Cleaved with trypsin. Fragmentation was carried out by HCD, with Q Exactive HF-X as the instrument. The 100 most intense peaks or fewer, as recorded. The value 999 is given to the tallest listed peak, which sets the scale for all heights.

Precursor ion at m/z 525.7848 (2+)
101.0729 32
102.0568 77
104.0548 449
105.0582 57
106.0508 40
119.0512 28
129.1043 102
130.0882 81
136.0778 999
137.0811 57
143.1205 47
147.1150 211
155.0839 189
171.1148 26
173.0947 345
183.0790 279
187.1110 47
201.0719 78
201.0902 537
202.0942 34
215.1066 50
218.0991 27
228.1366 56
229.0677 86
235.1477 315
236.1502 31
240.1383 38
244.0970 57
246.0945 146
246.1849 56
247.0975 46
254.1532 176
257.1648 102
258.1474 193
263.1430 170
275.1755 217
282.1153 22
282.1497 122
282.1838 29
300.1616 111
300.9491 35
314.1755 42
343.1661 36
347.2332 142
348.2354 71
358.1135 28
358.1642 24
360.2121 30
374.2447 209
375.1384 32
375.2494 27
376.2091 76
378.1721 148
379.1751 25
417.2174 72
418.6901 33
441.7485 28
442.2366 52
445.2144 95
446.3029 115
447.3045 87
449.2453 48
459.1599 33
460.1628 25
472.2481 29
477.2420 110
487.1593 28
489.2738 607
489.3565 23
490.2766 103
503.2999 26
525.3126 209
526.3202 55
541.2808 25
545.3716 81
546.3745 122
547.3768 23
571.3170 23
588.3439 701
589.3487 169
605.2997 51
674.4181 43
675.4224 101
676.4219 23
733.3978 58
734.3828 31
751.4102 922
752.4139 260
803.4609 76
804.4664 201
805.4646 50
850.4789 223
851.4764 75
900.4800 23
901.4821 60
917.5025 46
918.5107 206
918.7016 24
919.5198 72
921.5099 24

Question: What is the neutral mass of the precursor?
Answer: The calculation (m/z − 1.00728) × 2 returns 1049.555 Da.

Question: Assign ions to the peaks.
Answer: 101.0729: immonium Q, 102.0568: a1, 129.1043: y1-H2O, 130.0882: y1-NH3, 136.0778: immonium Y, 137.0811: immonium Y iso1, 143.1205: internal AV-CO, 147.1150: y1, 171.1148: internal AV, 173.0947: a2, 183.0790: b2-H2O, 187.1110: internal VD-CO, 201.0902: b2, 202.0942: b2 iso1, 215.1066: internal VD, 228.1366: internal VQ, 235.1477: internal VY-CO, 236.1502: internal VY-CO iso1, 257.1648: y2-H2O, 258.1474: y2-NH3, 263.1430: internal VY, 275.1755: y2, 282.1497: b3-H2O, 300.1616: b3, 314.1755: internal VDV, 343.1661: internal DVQ, 374.2447: y3, 375.2494: y3 iso1, 376.2091: y6^2, 378.1721: internal YVD, 379.1751: internal YVD iso1, 442.2366: internal VDVQ, 445.2144: b4-H2O, 472.2481: y4-NH3, 477.2420: internal VYVD, 489.2738: y4, 490.2766: y4 iso1, 571.3170: y5-NH3, 588.3439: y5, 589.3487: y5 iso1, 733.3978: y6-H2O, 734.3828: y6-NH3, 751.4102: y6, 752.4139: y6 iso1, 850.4789: y7, 851.4764: y7 iso1, 921.5099: y8

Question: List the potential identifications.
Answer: EAVYVDVQK, firm
Another precursor seems to contribute: MNEEVVTVK (2+, m/z 524.78): 246.0945: b2, 246.1849: y2, 347.2332: y3, 375.1384: b3, 446.3029: y4, 545.3716: y5, 674.4181: y6, 803.4609: y7, 917.5025: y8